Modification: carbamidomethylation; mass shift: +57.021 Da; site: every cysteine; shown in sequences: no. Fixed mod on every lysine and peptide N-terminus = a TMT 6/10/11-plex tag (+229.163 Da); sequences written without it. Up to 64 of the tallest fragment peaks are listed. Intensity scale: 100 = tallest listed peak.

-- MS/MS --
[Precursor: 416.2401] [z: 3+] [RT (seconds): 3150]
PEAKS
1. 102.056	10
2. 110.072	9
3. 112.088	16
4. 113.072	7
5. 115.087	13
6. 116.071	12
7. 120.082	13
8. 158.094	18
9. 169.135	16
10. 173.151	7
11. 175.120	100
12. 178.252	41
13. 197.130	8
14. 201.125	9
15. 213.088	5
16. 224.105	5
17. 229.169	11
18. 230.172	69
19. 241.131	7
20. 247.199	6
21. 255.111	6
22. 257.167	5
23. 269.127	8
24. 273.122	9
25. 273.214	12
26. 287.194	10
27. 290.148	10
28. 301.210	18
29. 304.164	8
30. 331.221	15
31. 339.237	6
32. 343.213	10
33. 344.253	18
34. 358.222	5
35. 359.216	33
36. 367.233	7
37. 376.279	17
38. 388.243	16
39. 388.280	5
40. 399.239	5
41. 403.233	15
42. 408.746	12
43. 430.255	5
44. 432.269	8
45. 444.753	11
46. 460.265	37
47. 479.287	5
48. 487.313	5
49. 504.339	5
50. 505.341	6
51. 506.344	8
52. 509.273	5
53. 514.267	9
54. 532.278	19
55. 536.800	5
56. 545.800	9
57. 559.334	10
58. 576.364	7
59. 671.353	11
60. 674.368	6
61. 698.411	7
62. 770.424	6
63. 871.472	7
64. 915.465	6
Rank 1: ETVRELDR - 99%
Cleavages seen: 7 of 7
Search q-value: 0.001
Organism: Desulfitobacterium hafniense
Observed mass: 1245.698 Da
Order not shown by the fragments: none
Identified fragments:
| m/z | ion |
|---|---|
| 175.120 | y1 |
| 290.148 | y2 |
| 403.233 | y3 |
| 532.278 | y4 |
| 444.753 | y7^2 |
| 359.216 | b1 |
| 460.265 | b2 |
| 559.334 | b3 |
| 358.222 | b4^2 |
| 479.287 | b6^2 |
| 536.800 | b7^2 |
| 158.094 | y1-NH3 |
| 273.122 | y2-NH3 |
| 514.267 | y4-H2O |
| 671.353 | y5-NH3 |
| 770.424 | y6-NH3 |
| 871.472 | y7-NH3 |
| 698.411 | b4-NH3 |
| 331.221 | a1 |
| 432.269 | a2 |
| 201.125 | TV internal |
| 399.239 | REL internal |
| 102.056 | imm. E |
| 112.088 | imm. R-NH3 |
| 230.172 | cleaved tag |

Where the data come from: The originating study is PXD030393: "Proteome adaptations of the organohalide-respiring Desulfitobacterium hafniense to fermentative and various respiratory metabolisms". The sample is from Desulfitobacterium hafniense DCB-2. Sample details: strain: DCB-2; material: cells; extract: OFF-Gel peptide fraction; fraction: 02. enzyme=trypsin. Peptides were fragmented with HCD and the spectra were recorded on Orbitrap Fusion Lumos.